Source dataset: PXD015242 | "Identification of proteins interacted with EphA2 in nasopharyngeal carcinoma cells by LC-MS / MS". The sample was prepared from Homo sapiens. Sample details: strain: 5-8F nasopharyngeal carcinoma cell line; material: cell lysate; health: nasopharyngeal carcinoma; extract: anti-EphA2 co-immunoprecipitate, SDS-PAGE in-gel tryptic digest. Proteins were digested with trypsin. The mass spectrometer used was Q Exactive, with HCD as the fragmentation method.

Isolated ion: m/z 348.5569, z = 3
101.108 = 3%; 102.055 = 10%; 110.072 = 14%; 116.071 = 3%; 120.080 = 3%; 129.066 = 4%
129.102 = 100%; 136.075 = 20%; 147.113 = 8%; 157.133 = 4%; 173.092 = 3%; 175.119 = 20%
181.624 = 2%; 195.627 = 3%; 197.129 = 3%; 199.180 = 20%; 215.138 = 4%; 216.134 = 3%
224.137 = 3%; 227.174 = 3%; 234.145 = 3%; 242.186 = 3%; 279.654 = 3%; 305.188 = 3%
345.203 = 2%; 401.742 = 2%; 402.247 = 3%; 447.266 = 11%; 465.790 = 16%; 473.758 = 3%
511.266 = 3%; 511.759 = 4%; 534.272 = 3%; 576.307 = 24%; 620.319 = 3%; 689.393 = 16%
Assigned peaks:
* 175.119 = y1 +R
* 195.627 = y3++ +SK
* 447.266 = y4 +G
* 224.137 = y4++
* 576.307 = y5 +E
* 689.393 = y6 +I
* 345.203 = y6++
* 401.742 = y7++ +L
* 465.790 = y8++ +K
* 242.186 = b2 +IK
* 279.654 = y5-H2O++
* 101.108 = imm. K
* 102.055 = imm. E
Possible identities:
1) IKLIEGSKR - 99%
Formula: C46H86N14O13
Calculated monoisotopic mass: 1042.6499 Da
Mass error: -1.0 ppm
Share of listed intensity explained: 35%
Cleavages seen: 7 of 8
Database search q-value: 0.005
Organism: Homo sapiens
Precursor neutral mass: 1042.649 Da
Order not shown by the fragments: S7-K8